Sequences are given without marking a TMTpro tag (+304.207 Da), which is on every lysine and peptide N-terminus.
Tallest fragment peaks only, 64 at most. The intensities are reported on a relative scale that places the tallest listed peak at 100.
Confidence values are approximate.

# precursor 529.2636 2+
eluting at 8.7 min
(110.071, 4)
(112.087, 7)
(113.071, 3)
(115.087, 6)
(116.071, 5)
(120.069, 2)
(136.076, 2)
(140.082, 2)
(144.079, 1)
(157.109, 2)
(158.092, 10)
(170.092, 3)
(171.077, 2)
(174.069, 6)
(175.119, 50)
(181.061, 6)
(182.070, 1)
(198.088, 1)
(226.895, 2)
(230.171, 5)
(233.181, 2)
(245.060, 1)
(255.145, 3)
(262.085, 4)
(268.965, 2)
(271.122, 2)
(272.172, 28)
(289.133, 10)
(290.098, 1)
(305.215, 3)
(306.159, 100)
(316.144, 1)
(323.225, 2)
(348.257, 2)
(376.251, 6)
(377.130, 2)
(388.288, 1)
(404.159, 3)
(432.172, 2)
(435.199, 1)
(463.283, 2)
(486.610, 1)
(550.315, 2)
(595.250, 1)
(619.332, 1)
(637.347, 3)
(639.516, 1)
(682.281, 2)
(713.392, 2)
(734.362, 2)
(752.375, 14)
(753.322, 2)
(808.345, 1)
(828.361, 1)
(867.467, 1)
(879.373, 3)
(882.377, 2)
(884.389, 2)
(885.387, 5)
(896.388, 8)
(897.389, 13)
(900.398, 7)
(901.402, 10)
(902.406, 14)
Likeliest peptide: ASSSDMR, high
Mods: only the fixed ones
Molecular formula: C35[13C]7H73N11[15N]2O16S
Theoretical neutral mass: 1056.5194 Da
Error: -6.4 ppm
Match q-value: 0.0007
Protein: Utrophin (UTRN, P46939)
Species: Homo sapiens
Precursor neutral mass: 1056.513 Da
Residues the ladder does not order: none
Fragment assignments:
(110.071, 4) (unassigned)
(112.087, 7) (imm R-NH3)
(113.071, 3) (unassigned)
(115.087, 6) (unassigned)
(116.071, 5) (unassigned)
(120.069, 2) (unassigned)
(136.076, 2) (unassigned)
(140.082, 2) (unassigned)
(144.079, 1) (unassigned)
(157.109, 2) (y1-H2O)
(158.092, 10) (y1-NH3)
(170.092, 3) (unassigned)
(171.077, 2) (unassigned)
(174.069, 6) (unassigned)
(175.119, 50) (y1)
(181.061, 6) (unassigned)
(182.070, 1) (unassigned)
(198.088, 1) (unassigned)
(226.895, 2) (unassigned)
(230.171, 5) (unassigned)
(233.181, 2) (unassigned)
(245.060, 1) (unassigned)
(255.145, 3) (unassigned)
(262.085, 4) (unassigned)
(268.965, 2) (unassigned)
(271.122, 2) (unassigned)
(272.172, 28) (unassigned)
(289.133, 10) (y2-NH3)
(290.098, 1) (internal SSD)
(305.215, 3) (intact tag)
(306.159, 100) (y2)
(316.144, 1) (unassigned)
(323.225, 2) (unassigned)
(348.257, 2) (a1)
(376.251, 6) (b1)
(377.130, 2) (internal SSSD)
(388.288, 1) (unassigned)
(404.159, 3) (y3-NH3)
(432.172, 2) (unassigned)
(435.199, 1) (unassigned)
(463.283, 2) (b2)
(486.610, 1) (unassigned)
(550.315, 2) (b3)
(595.250, 1) (y5)
(619.332, 1) (b4-H2O)
(637.347, 3) (b4)
(639.516, 1) (unassigned)
(682.281, 2) (y6)
(713.392, 2) (unassigned)
(734.362, 2) (b5-H2O)
(752.375, 14) (b5)
(753.322, 2) (unassigned)
(808.345, 1) (unassigned)
(828.361, 1) (unassigned)
(867.467, 1) (unassigned)
(879.373, 3) (unassigned)
(882.377, 2) (unassigned)
(884.389, 2) (unassigned)
(885.387, 5) (unassigned)
(896.388, 8) (unassigned)
(897.389, 13) (unassigned)
(900.398, 7) (unassigned)
(901.402, 10) (unassigned)
(902.406, 14) (unassigned)

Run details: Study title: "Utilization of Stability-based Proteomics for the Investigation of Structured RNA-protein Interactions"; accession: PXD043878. Origin (species): Homo sapiens. enzyme=trypsin. Fragmentation was carried out by HCD, with Orbitrap Exploris 480 as the instrument.